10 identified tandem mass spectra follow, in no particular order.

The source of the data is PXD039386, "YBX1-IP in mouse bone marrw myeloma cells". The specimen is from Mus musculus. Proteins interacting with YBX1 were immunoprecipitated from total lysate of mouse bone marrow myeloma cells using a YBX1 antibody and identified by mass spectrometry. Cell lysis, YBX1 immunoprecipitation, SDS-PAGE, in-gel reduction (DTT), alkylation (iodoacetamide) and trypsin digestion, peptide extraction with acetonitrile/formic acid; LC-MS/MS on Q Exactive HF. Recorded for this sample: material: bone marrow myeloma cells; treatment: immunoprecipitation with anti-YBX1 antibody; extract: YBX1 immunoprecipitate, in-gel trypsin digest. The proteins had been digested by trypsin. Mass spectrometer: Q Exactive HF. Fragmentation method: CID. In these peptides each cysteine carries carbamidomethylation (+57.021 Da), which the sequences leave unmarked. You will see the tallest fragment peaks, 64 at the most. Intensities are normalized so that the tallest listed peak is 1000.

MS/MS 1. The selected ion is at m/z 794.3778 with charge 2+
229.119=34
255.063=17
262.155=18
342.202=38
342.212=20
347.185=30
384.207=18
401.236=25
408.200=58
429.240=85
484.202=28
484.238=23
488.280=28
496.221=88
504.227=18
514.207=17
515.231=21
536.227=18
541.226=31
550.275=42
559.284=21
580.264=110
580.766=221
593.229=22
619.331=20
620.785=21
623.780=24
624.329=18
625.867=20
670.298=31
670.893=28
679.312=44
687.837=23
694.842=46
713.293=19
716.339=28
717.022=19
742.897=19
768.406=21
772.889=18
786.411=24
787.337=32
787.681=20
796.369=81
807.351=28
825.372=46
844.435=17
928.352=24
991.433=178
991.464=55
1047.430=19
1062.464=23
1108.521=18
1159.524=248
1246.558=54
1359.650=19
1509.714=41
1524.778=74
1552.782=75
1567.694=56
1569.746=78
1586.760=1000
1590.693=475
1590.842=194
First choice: VELSPAPSGEEETSR, probability 0.99
Error: -0.8 ppm; Intensity explained: 22%; Measured neutral mass: 1586.741 Da
Annotated peaks:
229.119=34 "b2"
255.063=17 "?"
262.155=18 "y2"
342.202=38 "b3"
342.212=20 "?"
347.185=30 "?"
384.207=18 "?"
401.236=25 "?"
408.200=58 "?"
429.240=85 "b4"
484.202=28 "?"
484.238=23 "?"
488.280=28 "?"
496.221=88 "y9++"
504.227=18 "?"
514.207=17 "?"
515.231=21 "?"
536.227=18 "?"
541.226=31 "?"
550.275=42 "?"
559.284=21 "?"
580.264=110 "y11++"
580.766=221 "?"
593.229=22 "?"
619.331=20 "?"
620.785=21 "?"
623.780=24 "y12++"
624.329=18 "?"
625.867=20 "?"
670.298=31 "?"
670.893=28 "?"
679.312=44 "?"
687.837=23 "?"
694.842=46 "?"
713.293=19 "?"
716.339=28 "?"
717.022=19 "?"
742.897=19 "?"
768.406=21 "?"
772.889=18 "?"
786.411=24 "?"
787.337=32 "?"
787.681=20 "?"
796.369=81 "?"
807.351=28 "y7"
825.372=46 "?"
844.435=17 "?"
928.352=24 "?"
991.433=178 "y9"
991.464=55 "?"
1047.430=19 "?"
1062.464=23 "y10"
1108.521=18 "?"
1159.524=248 "y11"
1246.558=54 "y12"
1359.650=19 "y13"
1509.714=41 "?"
1524.778=74 "?"
1552.782=75 "?"
1567.694=56 "?"
1569.746=78 "?"
1586.760=1000 "?"
1590.693=475 "?"
1590.842=194 "?"

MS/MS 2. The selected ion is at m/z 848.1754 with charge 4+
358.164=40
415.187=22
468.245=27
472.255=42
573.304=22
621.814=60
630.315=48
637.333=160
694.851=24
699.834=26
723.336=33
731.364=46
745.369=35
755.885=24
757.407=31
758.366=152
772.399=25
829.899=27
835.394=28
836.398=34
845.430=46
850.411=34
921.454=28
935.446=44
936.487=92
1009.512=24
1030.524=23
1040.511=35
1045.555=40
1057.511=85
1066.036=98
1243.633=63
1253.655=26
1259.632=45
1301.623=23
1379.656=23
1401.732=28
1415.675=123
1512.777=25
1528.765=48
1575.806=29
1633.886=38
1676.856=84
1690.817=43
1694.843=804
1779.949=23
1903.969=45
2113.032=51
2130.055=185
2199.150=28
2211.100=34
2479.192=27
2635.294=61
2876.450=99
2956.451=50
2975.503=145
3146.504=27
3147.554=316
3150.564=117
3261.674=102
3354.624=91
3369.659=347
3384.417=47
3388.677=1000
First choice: ELGDVLQRPHDPETIDLTLELLDRDCNGR, probability 0.90
Error: +1.3 ppm; Intensity explained: 21%; Measured neutral mass: 3388.672 Da
Annotated peaks:
358.164=40 "?"
415.187=22 "b4"
468.245=27 "?"
472.255=42 "?"
573.304=22 "b10++"
621.814=60 "b11-H2O++"
630.315=48 "?"
637.333=160 "?"
694.851=24 "?"
699.834=26 "?"
723.336=33 "?"
731.364=46 "y12++"
745.369=35 "?"
755.885=24 "?"
757.407=31 "?"
758.366=152 "?"
772.399=25 "?"
829.899=27 "?"
835.394=28 "?"
836.398=34 "y14-H2O++"
845.430=46 "y14++"
850.411=34 "?"
921.454=28 "?"
935.446=44 "?"
936.487=92 "?"
1009.512=24 "?"
1030.524=23 "?"
1040.511=35 "?"
1045.555=40 "?"
1057.511=85 "?"
1066.036=98 "?"
1243.633=63 "?"
1253.655=26 "?"
1259.632=45 "?"
1301.623=23 "?"
1379.656=23 "?"
1401.732=28 "?"
1415.675=123 "?"
1512.777=25 "?"
1528.765=48 "?"
1575.806=29 "?"
1633.886=38 "?"
1676.856=84 "?"
1690.817=43 "?"
1694.843=804 "?"
1779.949=23 "?"
1903.969=45 "y16"
2113.032=51 "y18-NH3"
2130.055=185 "y18"
2199.150=28 "?"
2211.100=34 "?"
2479.192=27 "y21"
2635.294=61 "y22"
2876.450=99 "y24"
2956.451=50 "?"
2975.503=145 "y25"
3146.504=27 "?"
3147.554=316 "y27"
3150.564=117 "?"
3261.674=102 "?"
3354.624=91 "?"
3369.659=347 "?"
3384.417=47 "?"
3388.677=1000 "?"

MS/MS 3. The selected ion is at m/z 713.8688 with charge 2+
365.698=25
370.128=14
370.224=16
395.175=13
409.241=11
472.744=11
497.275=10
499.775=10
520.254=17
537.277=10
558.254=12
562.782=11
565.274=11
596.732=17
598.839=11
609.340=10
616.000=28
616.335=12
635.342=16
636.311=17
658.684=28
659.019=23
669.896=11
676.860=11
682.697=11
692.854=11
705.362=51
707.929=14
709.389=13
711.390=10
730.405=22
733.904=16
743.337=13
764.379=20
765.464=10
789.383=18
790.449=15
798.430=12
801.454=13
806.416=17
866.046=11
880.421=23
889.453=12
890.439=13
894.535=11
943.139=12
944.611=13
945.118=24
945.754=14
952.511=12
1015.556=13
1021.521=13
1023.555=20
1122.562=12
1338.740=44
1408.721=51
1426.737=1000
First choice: REFSPFGSITSAK, probability 0.90
Error: -1.5 ppm; Intensity explained: 59%; Measured neutral mass: 1425.723 Da
Annotated peaks:
365.698=25 "?"
370.128=14 "?"
370.224=16 "?"
395.175=13 "?"
409.241=11 "?"
472.744=11 "?"
497.275=10 "?"
499.775=10 "?"
520.254=17 "b4"
537.277=10 "?"
558.254=12 "?"
562.782=11 "y11-NH3++"
565.274=11 "?"
596.732=17 "?"
598.839=11 "?"
609.340=10 "?"
616.000=28 "?"
616.335=12 "?"
635.342=16 "?"
636.311=17 "?"
658.684=28 "?"
659.019=23 "?"
669.896=11 "?"
676.860=11 "?"
682.697=11 "?"
692.854=11 "?"
705.362=51 "parent-NH3++"
707.929=14 "?"
709.389=13 "?"
711.390=10 "?"
730.405=22 "?"
733.904=16 "?"
743.337=13 "?"
764.379=20 "b6"
765.464=10 "?"
789.383=18 "?"
790.449=15 "?"
798.430=12 "?"
801.454=13 "?"
806.416=17 "?"
866.046=11 "?"
880.421=23 "?"
889.453=12 "?"
890.439=13 "?"
894.535=11 "?"
943.139=12 "?"
944.611=13 "?"
945.118=24 "?"
945.754=14 "?"
952.511=12 "?"
1015.556=13 "?"
1021.521=13 "b9"
1023.555=20 "?"
1122.562=12 "b10"
1338.740=44 "?"
1408.721=51 "?"
1426.737=1000 "parent"

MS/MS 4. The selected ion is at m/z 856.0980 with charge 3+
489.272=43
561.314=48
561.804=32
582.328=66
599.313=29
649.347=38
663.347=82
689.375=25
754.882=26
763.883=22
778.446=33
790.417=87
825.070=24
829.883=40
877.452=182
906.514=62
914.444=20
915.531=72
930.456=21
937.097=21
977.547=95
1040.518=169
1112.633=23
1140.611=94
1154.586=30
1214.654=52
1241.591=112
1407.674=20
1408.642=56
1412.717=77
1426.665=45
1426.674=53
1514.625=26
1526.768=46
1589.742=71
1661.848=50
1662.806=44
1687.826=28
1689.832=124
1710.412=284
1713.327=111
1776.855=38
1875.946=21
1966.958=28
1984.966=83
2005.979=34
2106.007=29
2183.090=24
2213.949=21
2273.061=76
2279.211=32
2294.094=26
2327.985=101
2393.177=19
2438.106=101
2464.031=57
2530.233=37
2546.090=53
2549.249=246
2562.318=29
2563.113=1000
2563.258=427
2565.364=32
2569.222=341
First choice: KPSAPTPVQAYGQSNYSTQTWVR, probability 0.99
Error: +4.3 ppm; Intensity explained: 34%; Measured neutral mass: 2565.272 Da
Annotated peaks:
489.272=43 "b10++"
561.314=48 "y4"
561.804=32 "b11-H2O++"
582.328=66 "b6"
599.313=29 "b12++"
649.347=38 "?"
663.347=82 "b13++"
689.375=25 "y5"
754.882=26 "b15-H2O++"
763.883=22 "b15++"
778.446=33 "b8"
790.417=87 "y6"
825.070=24 "?"
829.883=40 "?"
877.452=182 "y7"
906.514=62 "b9"
914.444=20 "?"
915.531=72 "?"
930.456=21 "b18-H2O++"
937.097=21 "?"
977.547=95 "b10"
1040.518=169 "y8"
1112.633=23 "?"
1140.611=94 "b11"
1154.586=30 "?"
1214.654=52 "?"
1241.591=112 "y10"
1407.674=20 "?"
1408.642=56 "y12-H2O"
1412.717=77 "b14"
1426.665=45 "?"
1426.674=53 "y12"
1514.625=26 "?"
1526.768=46 "b15"
1589.742=71 "y13"
1661.848=50 "?"
1662.806=44 "?"
1687.826=28 "?"
1689.832=124 "b16"
1710.412=284 "?"
1713.327=111 "?"
1776.855=38 "b17"
1875.946=21 "?"
1966.958=28 "y17-H2O"
1984.966=83 "y17"
2005.979=34 "b19"
2106.007=29 "?"
2183.090=24 "y19"
2213.949=21 "?"
2273.061=76 "?"
2279.211=32 "?"
2294.094=26 "?"
2327.985=101 "?"
2393.177=19 "?"
2438.106=101 "?"
2464.031=57 "?"
2530.233=37 "?"
2546.090=53 "?"
2549.249=246 "?"
2562.318=29 "?"
2563.113=1000 "?"
2563.258=427 "?"
2565.364=32 "?"
2569.222=341 "?"

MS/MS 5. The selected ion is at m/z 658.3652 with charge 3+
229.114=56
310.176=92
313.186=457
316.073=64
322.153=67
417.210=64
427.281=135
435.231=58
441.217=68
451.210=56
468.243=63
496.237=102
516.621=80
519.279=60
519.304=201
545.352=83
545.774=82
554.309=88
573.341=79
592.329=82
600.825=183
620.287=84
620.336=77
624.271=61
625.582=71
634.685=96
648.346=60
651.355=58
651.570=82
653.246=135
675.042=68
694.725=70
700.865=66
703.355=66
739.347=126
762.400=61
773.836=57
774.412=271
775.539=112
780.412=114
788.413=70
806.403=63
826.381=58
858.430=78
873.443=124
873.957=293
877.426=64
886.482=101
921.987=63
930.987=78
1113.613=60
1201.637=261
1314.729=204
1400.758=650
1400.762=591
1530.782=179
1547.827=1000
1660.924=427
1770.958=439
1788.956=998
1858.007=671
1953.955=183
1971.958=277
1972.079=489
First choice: IAQLFSISPHQISQIYK, probability 0.90
Error: -2.2 ppm; Intensity explained: 47%; Measured neutral mass: 1972.074 Da
Annotated peaks:
229.114=56 "?"
310.176=92 "y2"
313.186=457 "b3"
316.073=64 "?"
322.153=67 "int(SPH)"
417.210=64 "?"
427.281=135 "?"
435.231=58 "?"
441.217=68 "?"
451.210=56 "?"
468.243=63 "?"
496.237=102 "?"
516.621=80 "?"
519.279=60 "?"
519.304=201 "?"
545.352=83 "?"
545.774=82 "?"
554.309=88 "y14+++"
573.341=79 "b5"
592.329=82 "?"
600.825=183 "y10++"
620.287=84 "?"
620.336=77 "y5-H2O"
624.271=61 "?"
625.582=71 "?"
634.685=96 "?"
648.346=60 "y11-H2O++"
651.355=58 "?"
651.570=82 "?"
653.246=135 "?"
675.042=68 "?"
694.725=70 "?"
700.865=66 "?"
703.355=66 "?"
739.347=126 "?"
762.400=61 "?"
773.836=57 "?"
774.412=271 "y13++"
775.539=112 "?"
780.412=114 "?"
788.413=70 "?"
806.403=63 "?"
826.381=58 "?"
858.430=78 "?"
873.443=124 "?"
873.957=293 "?"
877.426=64 "?"
886.482=101 "y15-NH3++"
921.987=63 "y16-NH3++"
930.987=78 "?"
1113.613=60 "y9"
1201.637=261 "?"
1314.729=204 "?"
1400.758=650 "y12"
1400.762=591 "?"
1530.782=179 "y13-NH3"
1547.827=1000 "y13"
1660.924=427 "y14"
1770.958=439 "y15-H2O"
1788.956=998 "y15"
1858.007=671 "?"
1953.955=183 "?"
1971.958=277 "?"
1972.079=489 "?"

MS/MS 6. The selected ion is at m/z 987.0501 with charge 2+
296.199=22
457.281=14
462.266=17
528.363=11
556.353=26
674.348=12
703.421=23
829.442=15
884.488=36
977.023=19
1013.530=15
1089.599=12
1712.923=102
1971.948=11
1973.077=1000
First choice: FLPVVFKEEPLPDSSLR, probability 0.99
Error: +9.5 ppm; Intensity explained: 94%; Measured neutral mass: 1972.086 Da
Annotated peaks:
296.199=22 "?"
457.281=14 "b4"
462.266=17 "y4"
528.363=11 "?"
556.353=26 "b5"
674.348=12 "y6"
703.421=23 "b6"
829.442=15 "?"
884.488=36 "y8"
977.023=19 "?"
1013.530=15 "y9"
1089.599=12 "b9"
1712.923=102 "y15"
1971.948=11 "?"
1973.077=1000 "parent"

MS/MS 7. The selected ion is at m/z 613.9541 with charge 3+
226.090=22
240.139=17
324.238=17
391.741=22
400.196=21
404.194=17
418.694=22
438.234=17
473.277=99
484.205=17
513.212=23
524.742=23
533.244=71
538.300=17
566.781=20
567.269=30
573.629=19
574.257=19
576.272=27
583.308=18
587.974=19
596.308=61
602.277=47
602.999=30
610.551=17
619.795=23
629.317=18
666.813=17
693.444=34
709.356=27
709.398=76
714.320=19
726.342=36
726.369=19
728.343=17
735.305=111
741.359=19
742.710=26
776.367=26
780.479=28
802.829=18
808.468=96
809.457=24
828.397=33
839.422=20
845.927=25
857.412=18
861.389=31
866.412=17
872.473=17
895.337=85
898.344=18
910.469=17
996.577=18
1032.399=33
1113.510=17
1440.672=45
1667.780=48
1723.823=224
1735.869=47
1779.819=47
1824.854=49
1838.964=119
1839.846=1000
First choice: DQRPVLVHCSDGWDR, probability 0.99
Error: -4.2 ppm; Intensity explained: 47%; Measured neutral mass: 1838.840 Da
Annotated peaks:
226.090=22 "?"
240.139=17 "?"
324.238=17 "?"
391.741=22 "?"
400.196=21 "b3"
404.194=17 "?"
418.694=22 "?"
438.234=17 "?"
473.277=99 "?"
484.205=17 "?"
513.212=23 "?"
524.742=23 "?"
533.244=71 "y4"
538.300=17 "?"
566.781=20 "?"
567.269=30 "?"
573.629=19 "?"
574.257=19 "?"
576.272=27 "?"
583.308=18 "?"
587.974=19 "?"
596.308=61 "?"
602.277=47 "?"
602.999=30 "?"
610.551=17 "?"
619.795=23 "?"
629.317=18 "?"
666.813=17 "?"
693.444=34 "?"
709.356=27 "?"
709.398=76 "b6"
714.320=19 "?"
726.342=36 "?"
726.369=19 "?"
728.343=17 "?"
735.305=111 "y6"
741.359=19 "?"
742.710=26 "?"
776.367=26 "?"
780.479=28 "?"
802.829=18 "?"
808.468=96 "b7"
809.457=24 "?"
828.397=33 "?"
839.422=20 "?"
845.927=25 "?"
857.412=18 "?"
861.389=31 "?"
866.412=17 "?"
872.473=17 "?"
895.337=85 "y7"
898.344=18 "?"
910.469=17 "?"
996.577=18 "?"
1032.399=33 "y8"
1113.510=17 "?"
1440.672=45 "y12"
1667.780=48 "?"
1723.823=224 "?"
1735.869=47 "?"
1779.819=47 "?"
1824.854=49 "?"
1838.964=119 "?"
1839.846=1000 "parent"

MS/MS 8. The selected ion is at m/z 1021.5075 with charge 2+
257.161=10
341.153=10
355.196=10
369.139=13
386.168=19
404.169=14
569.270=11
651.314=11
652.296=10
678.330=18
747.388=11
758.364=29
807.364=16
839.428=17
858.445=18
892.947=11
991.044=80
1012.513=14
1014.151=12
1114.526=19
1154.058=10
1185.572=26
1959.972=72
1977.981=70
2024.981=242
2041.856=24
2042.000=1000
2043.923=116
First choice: QEQVTTAVAHAVEQQM[Oxidation]QK, probability 0.90
Error: +5.2 ppm; Intensity explained: 62%; Measured neutral mass: 2041.000 Da
Annotated peaks:
257.161=10 "y2-H2O"
341.153=10 "?"
355.196=10 "?"
369.139=13 "b3-NH3"
386.168=19 "b3"
404.169=14 "?"
569.270=11 "?"
651.314=11 "?"
652.296=10 "?"
678.330=18 "y5"
747.388=11 "?"
758.364=29 "b7"
807.364=16 "y6"
839.428=17 "b8-H2O"
858.445=18 "?"
892.947=11 "y16++"
991.044=80 "?"
1012.513=14 "?"
1014.151=12 "?"
1114.526=19 "y9"
1154.058=10 "?"
1185.572=26 "y10"
1959.972=72 "?"
1977.981=70 "?"
2024.981=242 "?"
2041.856=24 "?"
2042.000=1000 "parent"
2043.923=116 "?"

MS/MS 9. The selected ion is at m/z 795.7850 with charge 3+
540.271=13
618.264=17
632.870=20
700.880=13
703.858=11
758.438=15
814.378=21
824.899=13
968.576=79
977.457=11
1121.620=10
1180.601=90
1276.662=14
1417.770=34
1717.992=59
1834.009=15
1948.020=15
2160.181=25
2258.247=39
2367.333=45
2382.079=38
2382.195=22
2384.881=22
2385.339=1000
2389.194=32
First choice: KPLVDDPVEKPAQPIEVLLER, probability 0.90
Error: +0.7 ppm; Intensity explained: 76%; Measured neutral mass: 2384.333 Da
Annotated peaks:
540.271=13 "?"
618.264=17 "?"
632.870=20 "y11++"
700.880=13 "b13-NH3++"
703.858=11 "?"
758.438=15 "y6"
814.378=21 "?"
824.899=13 "?"
968.576=79 "y8"
977.457=11 "?"
1121.620=10 "b10"
1180.601=90 "?"
1276.662=14 "?"
1417.770=34 "b13"
1717.992=59 "y15"
1834.009=15 "?"
1948.020=15 "y17"
2160.181=25 "y19"
2258.247=39 "?"
2367.333=45 "?"
2382.079=38 "?"
2382.195=22 "?"
2384.881=22 "?"
2385.339=1000 "parent"
2389.194=32 "?"

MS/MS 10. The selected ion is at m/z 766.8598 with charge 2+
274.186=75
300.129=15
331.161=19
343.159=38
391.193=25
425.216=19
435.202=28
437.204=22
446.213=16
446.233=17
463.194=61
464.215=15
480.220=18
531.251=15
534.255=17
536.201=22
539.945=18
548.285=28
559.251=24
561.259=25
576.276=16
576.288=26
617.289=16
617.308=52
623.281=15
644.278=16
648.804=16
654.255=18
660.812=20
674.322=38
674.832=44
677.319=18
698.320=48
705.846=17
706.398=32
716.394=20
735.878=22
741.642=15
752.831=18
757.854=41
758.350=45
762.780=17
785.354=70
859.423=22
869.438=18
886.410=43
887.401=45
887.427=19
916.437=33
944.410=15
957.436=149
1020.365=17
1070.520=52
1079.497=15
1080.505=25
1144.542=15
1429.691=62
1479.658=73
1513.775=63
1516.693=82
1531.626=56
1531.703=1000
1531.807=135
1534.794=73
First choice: NANYLATSHDGDVR, probability 0.99
Error: +2.3 ppm; Intensity explained: 24%; Measured neutral mass: 1531.705 Da
Annotated peaks:
274.186=75 "y2"
300.129=15 "b3"
331.161=19 "?"
343.159=38 "?"
391.193=25 "?"
425.216=19 "?"
435.202=28 "?"
437.204=22 "?"
446.213=16 "?"
446.233=17 "y4"
463.194=61 "b4"
464.215=15 "?"
480.220=18 "?"
531.251=15 "?"
534.255=17 "?"
536.201=22 "?"
539.945=18 "?"
548.285=28 "a5"
559.251=24 "b5-NH3"
561.259=25 "y5"
576.276=16 "b5"
576.288=26 "?"
617.289=16 "y11++"
617.308=52 "?"
623.281=15 "?"
644.278=16 "?"
648.804=16 "?"
654.255=18 "?"
660.812=20 "?"
674.322=38 "y12++"
674.832=44 "?"
677.319=18 "?"
698.320=48 "y6"
705.846=17 "?"
706.398=32 "?"
716.394=20 "?"
735.878=22 "?"
741.642=15 "?"
752.831=18 "?"
757.854=41 "parent-H2O++"
758.350=45 "parent-NH3++"
762.780=17 "?"
785.354=70 "y7"
859.423=22 "?"
869.438=18 "?"
886.410=43 "y8"
887.401=45 "?"
887.427=19 "?"
916.437=33 "?"
944.410=15 "?"
957.436=149 "y9"
1020.365=17 "?"
1070.520=52 "y10"
1079.497=15 "?"
1080.505=25 "?"
1144.542=15 "?"
1429.691=62 "?"
1479.658=73 "?"
1513.775=63 "?"
1516.693=82 "?"
1531.626=56 "?"
1531.703=1000 "?"
1531.807=135 "?"
1534.794=73 "?"